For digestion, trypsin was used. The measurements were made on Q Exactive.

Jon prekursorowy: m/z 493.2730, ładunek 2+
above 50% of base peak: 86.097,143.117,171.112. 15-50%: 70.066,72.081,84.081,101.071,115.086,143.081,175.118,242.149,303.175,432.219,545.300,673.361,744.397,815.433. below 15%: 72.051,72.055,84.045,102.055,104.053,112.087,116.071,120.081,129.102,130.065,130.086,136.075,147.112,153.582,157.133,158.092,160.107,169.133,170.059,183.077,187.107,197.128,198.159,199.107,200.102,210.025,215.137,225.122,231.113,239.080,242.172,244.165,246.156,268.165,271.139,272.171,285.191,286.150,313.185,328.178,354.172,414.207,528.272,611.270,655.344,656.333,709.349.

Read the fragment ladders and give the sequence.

Taking the precursor at m/z 493.2730 with its charge of 2+, we get a neutral mass of 984.531 Da.

y series, C-terminal residue first, counted from water plus a proton (19.018):
y1 175.118: +156.100 = R
y2 303.175: +128.057 = Q
y3 432.219: +129.044 = E
y4 545.300: +113.081 = L/I
y5 673.361: +128.061 = Q
y6 744.397: +71.036 = A
y7 815.433: +71.036 = A
Delta mass, final y ion to intact peptide (MH+): 170.11 = possibly A + V, or G + L/I (order not shown)

In the b series, reading runs from the N-terminus and begins at a proton (1.007):
b2 171.112: +170.105 = possibly A + V, or G + L/I (order not shown)
b3 242.149: +71.037 = A
b4 313.185: +71.036 = A

These steps get as far as [170.105 Da]AAQLEQR, leaving the gaps open. L stands for leucine or isoleucine, which have the same mass.

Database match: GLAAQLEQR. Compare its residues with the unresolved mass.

The gap of 170.105 is GL, calculated 170.106.
Its calculated mass is 984.535 Da, and the precursor gives 984.531.

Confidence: almost certain
Ion assignments:
| m/z | ion |
|---|---|
| 84.045 | imm. E-H2O |
| 86.097 | imm. L/I |
| 101.071 | imm. Q |
| 102.055 | imm. E |
| 112.087 | imm. R-NH3 |
| 115.086 | AA-CO internal |
| 143.081 | AA internal |
| 143.117 | a(2) |
| 158.092 | y(1)-NH3 |
| 171.112 | b(2) |
| 175.118 | y(1) |
| 200.102 | AQ internal |
| 242.149 | b(3) |
| 271.139 | AAQ internal |
| 285.191 | a(4) |
| 286.150 | y(2)-NH3 |
| 303.175 | y(2) |
| 313.185 | b(4) |
| 328.178 | y(5)-H2O^2 |
| 414.207 | y(3)-H2O |
| 432.219 | y(3) |
| 528.272 | y(4)-NH3 |
| 545.300 | y(4) |
| 655.344 | y(5)-H2O |
| 656.333 | y(5)-NH3 |
| 673.361 | y(5) |
| 744.397 | y(6) |
| 815.433 | y(7) |